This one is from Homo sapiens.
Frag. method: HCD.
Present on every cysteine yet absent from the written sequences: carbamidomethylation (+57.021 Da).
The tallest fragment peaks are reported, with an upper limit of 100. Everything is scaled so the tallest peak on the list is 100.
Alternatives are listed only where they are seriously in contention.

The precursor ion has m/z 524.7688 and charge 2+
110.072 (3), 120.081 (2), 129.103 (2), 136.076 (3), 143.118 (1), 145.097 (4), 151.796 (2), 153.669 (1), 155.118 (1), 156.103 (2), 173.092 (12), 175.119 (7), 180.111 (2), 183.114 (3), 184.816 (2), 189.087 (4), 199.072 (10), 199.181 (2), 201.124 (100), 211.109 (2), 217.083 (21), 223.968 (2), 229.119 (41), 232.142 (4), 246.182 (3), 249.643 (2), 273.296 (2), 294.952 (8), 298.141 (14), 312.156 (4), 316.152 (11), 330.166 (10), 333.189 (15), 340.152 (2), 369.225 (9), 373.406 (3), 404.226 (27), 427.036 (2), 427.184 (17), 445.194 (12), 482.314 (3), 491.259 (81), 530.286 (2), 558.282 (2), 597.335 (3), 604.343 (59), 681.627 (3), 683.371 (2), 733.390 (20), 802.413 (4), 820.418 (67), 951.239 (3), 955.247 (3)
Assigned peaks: 145.097 -> int(AT-CO), 173.092 -> int(AT), 175.119 -> y1, 189.087 -> int(SE-CO), 199.072 -> int(SE-H2O), 201.124 -> a2, 211.109 -> b2-H2O, 217.083 -> int(SE), 229.119 -> b2, 232.142 -> y2, 298.141 -> b3-H2O, 312.156 -> int(LSE-H2O), 316.152 -> b3, 330.166 -> int(LSE), 333.189 -> y3, 404.226 -> y4, 427.184 -> b4-H2O, 445.194 -> b4, 491.259 -> y5, 530.286 -> a5, 558.282 -> b5, 604.343 -> y6, 733.390 -> y7, 802.413 -> y8-H2O, 820.418 -> y8
Top hit: DLSELSATGR (high, 99%)
PTMs: none; Elemental formula: C42H73N13O18; Theoretical neutral mass: 1047.5197 Da; Mass error: +3.2 ppm; Cleavages seen: 8 of 9; Taxon: Homo sapiens; Neutral mass: 1047.523 Da; Stretches of unproven order: D1-L2